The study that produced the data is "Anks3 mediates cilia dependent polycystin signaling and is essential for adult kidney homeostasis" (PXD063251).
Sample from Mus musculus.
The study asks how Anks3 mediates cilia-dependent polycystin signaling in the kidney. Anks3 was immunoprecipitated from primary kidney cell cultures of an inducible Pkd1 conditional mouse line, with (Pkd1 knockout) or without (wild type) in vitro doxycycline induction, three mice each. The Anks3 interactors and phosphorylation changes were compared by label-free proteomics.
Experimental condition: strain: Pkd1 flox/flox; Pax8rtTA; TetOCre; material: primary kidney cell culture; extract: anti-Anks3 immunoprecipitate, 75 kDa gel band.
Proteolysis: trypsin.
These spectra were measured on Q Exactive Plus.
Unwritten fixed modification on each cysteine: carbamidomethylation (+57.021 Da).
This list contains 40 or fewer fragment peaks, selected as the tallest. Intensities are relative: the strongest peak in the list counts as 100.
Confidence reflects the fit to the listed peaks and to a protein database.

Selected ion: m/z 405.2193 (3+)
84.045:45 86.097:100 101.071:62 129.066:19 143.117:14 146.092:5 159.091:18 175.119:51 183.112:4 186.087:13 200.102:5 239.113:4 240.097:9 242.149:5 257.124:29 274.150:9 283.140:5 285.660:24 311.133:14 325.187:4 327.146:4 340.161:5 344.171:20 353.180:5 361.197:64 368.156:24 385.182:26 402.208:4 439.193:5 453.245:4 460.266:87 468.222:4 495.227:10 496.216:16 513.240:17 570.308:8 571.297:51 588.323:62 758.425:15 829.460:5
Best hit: AGQQAGLQVWR (almost certain)
Modified residues: none
Mass error: -0.2 ppm
Bonds covered: 9 of 10
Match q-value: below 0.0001
Organism: Mus musculus
Annotated peaks:
84.045 45 immonium Q-NH3
86.097 100 immonium L/I
101.071 62 a2
129.066 19 b2
143.117 14 unassigned
146.092 5 unassigned
159.091 18 immonium W
175.119 51 y1
183.112 4 unassigned
186.087 13 internal GQ
200.102 5 internal QA
239.113 4 b3-H2O
240.097 9 b3-NH3
242.149 5 internal LQ
257.124 29 b3
274.150 9 unassigned
283.140 5 unassigned
285.660 24 unassigned
311.133 14 unassigned
325.187 4 unassigned
327.146 4 unassigned
340.161 5 unassigned
344.171 20 y2-NH3
353.180 5 unassigned
361.197 64 y2
368.156 24 b4-NH3
385.182 26 b4
402.208 4 unassigned
439.193 5 b5-NH3
453.245 4 unassigned
460.266 87 y3
468.222 4 unassigned
495.227 10 b6-H2O
496.216 16 b6-NH3
513.240 17 b6
570.308 8 unassigned
571.297 51 y4-NH3
588.323 62 y4
758.425 15 y6
829.460 5 y7